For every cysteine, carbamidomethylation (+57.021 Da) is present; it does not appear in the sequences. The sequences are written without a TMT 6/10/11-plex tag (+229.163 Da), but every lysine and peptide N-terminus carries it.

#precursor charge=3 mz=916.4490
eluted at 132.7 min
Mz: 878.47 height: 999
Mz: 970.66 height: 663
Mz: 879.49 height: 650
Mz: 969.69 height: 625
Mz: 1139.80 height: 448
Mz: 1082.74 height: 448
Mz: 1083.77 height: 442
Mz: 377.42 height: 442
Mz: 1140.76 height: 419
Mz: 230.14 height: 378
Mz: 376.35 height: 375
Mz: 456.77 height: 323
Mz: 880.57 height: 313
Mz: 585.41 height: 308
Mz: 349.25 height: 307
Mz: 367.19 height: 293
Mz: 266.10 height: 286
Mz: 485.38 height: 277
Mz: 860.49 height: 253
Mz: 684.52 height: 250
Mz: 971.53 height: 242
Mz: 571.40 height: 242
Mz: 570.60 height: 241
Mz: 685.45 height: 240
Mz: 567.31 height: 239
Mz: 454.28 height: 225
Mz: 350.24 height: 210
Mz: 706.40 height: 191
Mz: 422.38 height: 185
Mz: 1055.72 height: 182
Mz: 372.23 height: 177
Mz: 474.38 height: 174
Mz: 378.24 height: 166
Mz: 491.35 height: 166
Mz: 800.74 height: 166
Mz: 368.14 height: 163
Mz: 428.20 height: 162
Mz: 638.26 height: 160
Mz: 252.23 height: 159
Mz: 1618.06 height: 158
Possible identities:
1) FPPLGGGGGIGYEANPGVPPATMSGSM (prob. 90%)
Modified residues: only the fixed ones
Formula: C119[13C]4H188N29[15N]O37S2
Calculated monoisotopic mass: 2746.3298 Da
Mass error: -1.7 ppm
Bond coverage: 8 of 26
Species: Homo sapiens
Residues the ladder does not order: Y12-V18, P19-M27
Annotation:
Mz: 878.47 height: 999 label: y9
Mz: 970.66 height: 663 label: n/a
Mz: 879.49 height: 650 label: y9 M+1
Mz: 969.69 height: 625 label: b9
Mz: 1139.80 height: 448 label: b11
Mz: 1082.74 height: 448 label: b10
Mz: 1083.77 height: 442 label: n/a
Mz: 377.42 height: 442 label: b1
Mz: 1140.76 height: 419 label: n/a
Mz: 230.14 height: 378 label: n/a
Mz: 376.35 height: 375 label: n/a
Mz: 456.77 height: 323 label: n/a
Mz: 880.57 height: 313 label: n/a
Mz: 585.41 height: 308 label: n/a
Mz: 349.25 height: 307 label: a1
Mz: 367.19 height: 293 label: n/a
Mz: 266.10 height: 286 label: n/a
Mz: 485.38 height: 277 label: b9^2
Mz: 860.49 height: 253 label: y9-H2O
Mz: 684.52 height: 250 label: b4
Mz: 971.53 height: 242 label: n/a
Mz: 571.40 height: 242 label: b3
Mz: 570.60 height: 241 label: b11^2
Mz: 685.45 height: 240 label: n/a
Mz: 567.31 height: 239 label: n/a
Mz: 454.28 height: 225 label: n/a
Mz: 350.24 height: 210 label: n/a
Mz: 706.40 height: 191 label: n/a
Mz: 422.38 height: 185 label: n/a
Mz: 1055.72 height: 182 label: n/a
Mz: 372.23 height: 177 label: n/a
Mz: 474.38 height: 174 label: b2
Mz: 378.24 height: 166 label: n/a
Mz: 491.35 height: 166 label: n/a
Mz: 800.74 height: 166 label: n/a
Mz: 368.14 height: 163 label: n/a
Mz: 428.20 height: 162 label: n/a
Mz: 638.26 height: 160 label: n/a
Mz: 252.23 height: 159 label: n/a
Mz: 1618.06 height: 158 label: n/a

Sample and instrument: Derived from Homo sapiens. Enzymatic digestion was performed using trypsin. Fragmentation: HCD; instrument: Orbitrap Fusion. Low-resolution MS/MS; allow 0.5 m/z on fragment masses.